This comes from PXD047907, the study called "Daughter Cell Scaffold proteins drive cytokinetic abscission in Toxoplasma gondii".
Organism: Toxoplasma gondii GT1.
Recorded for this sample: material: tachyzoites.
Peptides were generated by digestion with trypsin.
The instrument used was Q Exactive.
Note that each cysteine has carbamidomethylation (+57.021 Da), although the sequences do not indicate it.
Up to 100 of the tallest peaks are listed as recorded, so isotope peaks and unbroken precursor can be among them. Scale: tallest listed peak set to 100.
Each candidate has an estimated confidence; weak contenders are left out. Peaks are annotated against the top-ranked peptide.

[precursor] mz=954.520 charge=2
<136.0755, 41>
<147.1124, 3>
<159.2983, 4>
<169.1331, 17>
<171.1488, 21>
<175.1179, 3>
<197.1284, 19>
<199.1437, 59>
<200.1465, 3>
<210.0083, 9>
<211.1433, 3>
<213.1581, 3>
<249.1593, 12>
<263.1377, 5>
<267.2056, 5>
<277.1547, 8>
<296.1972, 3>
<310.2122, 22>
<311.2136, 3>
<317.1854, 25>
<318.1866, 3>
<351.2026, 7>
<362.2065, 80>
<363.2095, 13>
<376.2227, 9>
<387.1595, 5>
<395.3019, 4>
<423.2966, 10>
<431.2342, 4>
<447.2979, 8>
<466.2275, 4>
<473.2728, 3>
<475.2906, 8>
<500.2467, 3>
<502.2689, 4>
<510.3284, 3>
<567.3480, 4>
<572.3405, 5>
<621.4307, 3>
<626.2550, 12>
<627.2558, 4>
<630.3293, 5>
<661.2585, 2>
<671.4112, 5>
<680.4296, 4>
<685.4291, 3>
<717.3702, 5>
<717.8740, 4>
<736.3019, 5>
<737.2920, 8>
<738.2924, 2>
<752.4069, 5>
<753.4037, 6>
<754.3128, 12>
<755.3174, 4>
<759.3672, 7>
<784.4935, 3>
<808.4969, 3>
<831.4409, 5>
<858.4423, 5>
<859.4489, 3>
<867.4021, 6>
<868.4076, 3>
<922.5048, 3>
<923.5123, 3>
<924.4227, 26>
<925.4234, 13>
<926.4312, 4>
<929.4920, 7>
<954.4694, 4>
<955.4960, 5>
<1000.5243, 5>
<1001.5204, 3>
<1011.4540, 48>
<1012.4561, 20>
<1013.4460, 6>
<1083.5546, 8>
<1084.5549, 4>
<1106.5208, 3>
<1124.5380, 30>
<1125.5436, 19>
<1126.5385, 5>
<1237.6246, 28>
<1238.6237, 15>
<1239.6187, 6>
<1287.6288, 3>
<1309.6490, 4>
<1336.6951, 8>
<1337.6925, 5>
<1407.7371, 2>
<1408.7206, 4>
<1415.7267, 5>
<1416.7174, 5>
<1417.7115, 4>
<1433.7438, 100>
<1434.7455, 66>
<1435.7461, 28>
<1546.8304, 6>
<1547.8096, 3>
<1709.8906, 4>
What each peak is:
147.11: y(1)
351.20: y(3)
466.23: y(4)
626.26: y(5)
754.31: y(6)
867.40: y(7)
924.42: y(8)
1011.45: y(9)
1124.54: y(10)
1237.62: y(11)
1336.70: y(12)
1433.74: y(13)
717.37: y(13)++
1546.83: y(14)
1709.89: y(15)
199.14: b(2)
362.21: b(3)
475.29: b(4)
572.34: b(5)
671.41: b(6)
784.49: b(7)
277.15: y(2)-NH3
736.30: y(6)-H2O
737.29: y(6)-NH3
1106.52: y(10)-H2O
1415.73: y(13)-H2O
171.15: a(2)
447.30: a(4)
169.13: PV-CO internal
197.13: PV internal
211.14: LP internal
213.16: VL internal
263.14: VY internal
310.21: LPV internal
376.22: VYL internal
423.30: LPVL internal
473.27: VYLP internal
510.33: PVLLS internal
567.35: PVLLSG internal
136.08: immonium Y
200.15: b(2) M+1
311.21: LPV internal M+1
363.21: b(3) M+1
627.26: y(5) M+1
717.87: y(13)++ M+1
738.29: y(6)-NH3 M+1
755.32: y(6) M+1
868.41: y(7) M+1
925.42: y(8) M+1
926.43: y(8) M+2
1012.46: y(9) M+1
1125.54: y(10) M+1
1126.54: y(10) M+2
1238.62: y(11) M+1
1239.62: y(11) M+2
1337.69: y(12) M+1
1434.75: y(13) M+1
1435.75: y(13) M+2
Peptide: VVYLPVLLSGIQCDGFK
Certainty: confident, 99%
PTMs: only the fixed ones
Formula: C89H142N20O24S
Calculated mass: 1907.0227 Da
From protein: Nuclease and tudor domain-containing protein (TGGT1_238050, S7URW3)
Taxon: Toxoplasma gondii
Residues whose order the peaks leave open: G15-F16